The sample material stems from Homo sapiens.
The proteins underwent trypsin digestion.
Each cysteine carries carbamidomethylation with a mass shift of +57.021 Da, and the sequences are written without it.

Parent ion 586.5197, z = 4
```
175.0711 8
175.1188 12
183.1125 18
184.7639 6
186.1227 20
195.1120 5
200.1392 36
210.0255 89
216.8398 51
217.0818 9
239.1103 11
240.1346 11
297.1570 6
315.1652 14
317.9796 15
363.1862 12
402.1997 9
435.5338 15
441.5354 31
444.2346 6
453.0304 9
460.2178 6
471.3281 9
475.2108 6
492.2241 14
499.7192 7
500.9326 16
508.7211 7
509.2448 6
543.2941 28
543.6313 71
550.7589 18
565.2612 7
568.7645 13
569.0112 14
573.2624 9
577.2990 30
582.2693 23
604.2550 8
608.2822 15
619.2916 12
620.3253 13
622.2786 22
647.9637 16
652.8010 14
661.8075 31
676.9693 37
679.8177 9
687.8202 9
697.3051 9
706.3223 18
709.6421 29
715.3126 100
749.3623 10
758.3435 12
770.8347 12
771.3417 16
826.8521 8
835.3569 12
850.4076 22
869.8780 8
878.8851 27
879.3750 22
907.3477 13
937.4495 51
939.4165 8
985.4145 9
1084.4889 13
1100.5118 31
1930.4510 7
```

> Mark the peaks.
363.1862 [y3 +SEK] | 492.2241 [y4 +E] | 620.3253 [y5 +K] | 749.3623 [y6 +E] | 850.4076 [y7 +T] | 937.4495 [y8 +S] | 1100.5118 [y9 +Y] | 550.7589 [y9^2] | 619.2916 [y10^2 +H] | 706.3223 [y12^2 +SS] | 770.8347 [y13^2 +E] | 835.3569 [y14^2 +E] | 878.8851 [y15^2 +S] | 647.9637 [y17^3 +GK] | 676.9693 [y18^3 +S] | 715.3126 [y19^3 +D] | 568.7645 [y20^4 +K] | 200.1392 [b2 +AK] | 315.1652 [b3 +D] | 402.1997 [b4 +S] | 622.2786 [b12^2] | 475.2108 [y4-17] | 460.2178 [y8-18^2] | 697.3051 [y12-18^2] | 826.8521 [y14-17^2] | 869.8780 [y15-18^2] | 183.1125 [b2-17] | 297.1570 [b3-18] | 582.2693 [prec-17^4] | 175.0711 [int(SS)] | 186.1227 [int(GK)] | 217.0818 [int(SE)] | 569.0112 [y20^4 13C] | 771.3417 [y13^2 13C]

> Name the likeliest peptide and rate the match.
AKDSGKSEESSHYSTEKESEK, 0.99